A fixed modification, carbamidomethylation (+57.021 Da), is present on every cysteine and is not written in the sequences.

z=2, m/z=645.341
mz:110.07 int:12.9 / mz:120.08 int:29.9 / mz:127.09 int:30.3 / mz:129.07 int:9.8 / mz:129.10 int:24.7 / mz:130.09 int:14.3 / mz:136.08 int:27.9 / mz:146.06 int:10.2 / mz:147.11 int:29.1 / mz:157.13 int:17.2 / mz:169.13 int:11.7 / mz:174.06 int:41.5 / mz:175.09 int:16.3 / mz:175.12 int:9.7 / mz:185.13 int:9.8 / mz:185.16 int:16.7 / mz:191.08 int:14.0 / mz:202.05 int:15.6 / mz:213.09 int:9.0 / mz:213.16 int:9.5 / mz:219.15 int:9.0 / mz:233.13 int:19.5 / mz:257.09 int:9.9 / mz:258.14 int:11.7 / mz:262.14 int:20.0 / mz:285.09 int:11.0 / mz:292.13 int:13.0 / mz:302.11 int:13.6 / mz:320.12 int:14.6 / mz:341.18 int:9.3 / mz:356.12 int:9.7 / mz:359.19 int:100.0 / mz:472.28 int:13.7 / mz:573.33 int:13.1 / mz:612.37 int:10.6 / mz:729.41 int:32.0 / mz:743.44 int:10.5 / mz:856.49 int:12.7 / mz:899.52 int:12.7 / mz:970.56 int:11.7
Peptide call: W[+31.9898]TAGLGVTLPDK [highly likely, 90%]
Formula: C58H92N14O19
Calculated mass: 1288.6663 Da
Bond coverage: 8 of 11
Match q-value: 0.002
Observed mass: 1288.667 Da
Interpreted peaks: 129.07 -> AG internal, 129.10 -> y1-H2O, 130.09 -> y1-NH3, 147.11 -> y1, 191.08 -> a1, 213.09 -> PD internal, 258.14 -> GVT internal, 262.14 -> y2, 292.13 -> a2, 302.11 -> b2-H2O, 320.12 -> b2, 341.18 -> y3-H2O, 359.19 -> y3, 472.28 -> y4, 573.33 -> y5, 729.41 -> y7, 899.52 -> y9, 970.56 -> y10

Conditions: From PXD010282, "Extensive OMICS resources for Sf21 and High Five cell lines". Species in the dataset: Spodoptera frugiperda and Trichoplusia ni. Experimental condition: strain: Sf21; material: cells; extract: tryptic peptides, high pH reversed-phase prefractionated; method: MaxQuant Andromeda peak list, HCD FTMS. enzyme=trypsin. Processing: isotope clusters collapsed and converted to charge 1; other peaks left as measured.